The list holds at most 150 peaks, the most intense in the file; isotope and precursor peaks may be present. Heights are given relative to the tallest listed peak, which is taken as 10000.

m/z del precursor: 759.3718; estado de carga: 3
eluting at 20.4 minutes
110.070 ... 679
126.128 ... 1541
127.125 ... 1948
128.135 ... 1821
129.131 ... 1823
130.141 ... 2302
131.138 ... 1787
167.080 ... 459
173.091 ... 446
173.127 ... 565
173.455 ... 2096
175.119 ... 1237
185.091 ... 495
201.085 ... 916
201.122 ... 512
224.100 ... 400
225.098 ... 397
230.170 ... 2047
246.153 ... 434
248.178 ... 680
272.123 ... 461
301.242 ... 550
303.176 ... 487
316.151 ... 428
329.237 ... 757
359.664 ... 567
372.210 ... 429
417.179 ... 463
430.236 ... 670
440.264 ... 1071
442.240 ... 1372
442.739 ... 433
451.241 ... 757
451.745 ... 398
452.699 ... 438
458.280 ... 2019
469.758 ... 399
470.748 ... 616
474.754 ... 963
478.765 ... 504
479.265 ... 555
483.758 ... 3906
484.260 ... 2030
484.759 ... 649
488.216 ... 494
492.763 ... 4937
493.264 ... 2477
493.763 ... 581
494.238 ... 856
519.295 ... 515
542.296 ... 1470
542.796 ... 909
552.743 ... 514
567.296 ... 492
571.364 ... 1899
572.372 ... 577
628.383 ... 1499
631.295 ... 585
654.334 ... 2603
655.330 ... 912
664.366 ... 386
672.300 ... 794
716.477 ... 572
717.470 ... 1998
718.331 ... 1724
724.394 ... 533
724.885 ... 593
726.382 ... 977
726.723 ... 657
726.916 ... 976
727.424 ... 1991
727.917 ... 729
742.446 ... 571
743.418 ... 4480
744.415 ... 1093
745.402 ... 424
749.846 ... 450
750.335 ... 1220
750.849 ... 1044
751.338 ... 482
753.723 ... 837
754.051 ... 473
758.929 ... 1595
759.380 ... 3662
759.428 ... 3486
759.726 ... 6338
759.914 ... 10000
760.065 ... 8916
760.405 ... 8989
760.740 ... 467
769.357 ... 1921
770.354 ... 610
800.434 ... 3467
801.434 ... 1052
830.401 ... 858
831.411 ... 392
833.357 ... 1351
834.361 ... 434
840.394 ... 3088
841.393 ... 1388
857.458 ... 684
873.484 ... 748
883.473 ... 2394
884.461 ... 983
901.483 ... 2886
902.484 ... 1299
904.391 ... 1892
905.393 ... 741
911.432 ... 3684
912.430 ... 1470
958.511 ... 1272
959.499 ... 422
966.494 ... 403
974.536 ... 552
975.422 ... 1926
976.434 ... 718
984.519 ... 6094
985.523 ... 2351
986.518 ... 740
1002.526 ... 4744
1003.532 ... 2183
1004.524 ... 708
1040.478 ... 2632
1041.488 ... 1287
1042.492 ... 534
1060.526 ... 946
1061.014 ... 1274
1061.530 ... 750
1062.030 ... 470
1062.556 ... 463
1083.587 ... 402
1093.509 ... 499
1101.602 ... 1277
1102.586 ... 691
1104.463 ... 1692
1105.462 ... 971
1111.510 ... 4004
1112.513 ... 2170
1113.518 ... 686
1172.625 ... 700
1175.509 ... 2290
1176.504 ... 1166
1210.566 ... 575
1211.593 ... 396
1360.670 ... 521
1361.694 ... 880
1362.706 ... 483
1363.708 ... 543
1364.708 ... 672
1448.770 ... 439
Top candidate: [TMT6plex]-VELGDGTTVAEAADSHTM[Oxidation]AR
Posterior probability: 99%
Mods: a TMT 6/10/11-plex tag on the N-terminus and oxidation on M18
Calculated mass: 2275.0953 Da
Error: -0.8 ppm
Explained intensity: 51%
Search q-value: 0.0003
Precursor neutral mass: 2275.094 Da
Fragment matches: {"175.119": "y1", "246.153": "y2", "494.238": "y4", "631.295": "y5", "316.151": "y5++", "718.331": "y6", "359.664": "y6++", "833.357": "y7", "417.179": "y7++", "904.391": "y8", "452.699": "y8++", "975.422": "y9", "488.216": "y9++", "1104.463": "y10", "552.743": "y10++", "1175.509": "y11", "329.237": "b1", "458.280": "b2", "571.364": "b3", "628.383": "b4", "743.418": "b5", "800.434": "b6", "901.483": "b7", "1002.526": "b8", "1101.602": "b9", "1172.625": "b10", "430.236": "y4-CH4SO", "567.296": "y5-CH4SO", "654.334": "y6-CH4SO", "769.357": "y7-CH4SO", "840.394": "y8-CH4SO", "911.432": "y9-CH4SO", "1040.478": "y10-CH4SO", "1111.510": "y11-CH4SO", "440.264": "b2-H2O", "883.473": "b7-H2O", "984.519": "b8-H2O", "1083.587": "b9-H2O", "301.242": "a1", "873.484": "a7", "974.536": "a8", "173.091": "int AE-CO", "173.127": "int TV-CO", "201.085": "int AE", "201.122": "int TV", "225.098": "int SH", "272.123": "int AEA", "110.070": "imm. H", "230.170": "tag ion", "126.128": "reporter ion", "127.125": "reporter ion", "128.135": "reporter ion", "129.131": "reporter ion", "130.141": "reporter ion", "131.138": "reporter ion", "572.372": "b3 isotope", "744.415": "b5 isotope", "770.354": "y7-CH4SO isotope", "801.434": "b6 isotope", "834.361": "y7 isotope", "841.393": "y8-CH4SO isotope", "902.484": "b7 isotope", "905.393": "y8 isotope", "912.430": "y9-CH4SO isotope", "976.434": "y9 isotope", "985.523": "b8-H2O isotope", "986.518": "b8-H2O 2nd isotope", "1003.532": "b8 isotope", "1041.488": "y10-CH4SO isotope", "1042.492": "y10-CH4SO 2nd isotope", "1105.462": "y10 isotope", "1112.513": "y11-CH4SO isotope", "1113.518": "y11-CH4SO 2nd isotope", "1176.504": "y11 isotope"}

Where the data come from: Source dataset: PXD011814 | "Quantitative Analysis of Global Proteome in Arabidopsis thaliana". Sample from Arabidopsis thaliana. Sample details: material: seedling. The protease here was trypsin. Fragment spectra were generated by HCD and measured on Q Exactive.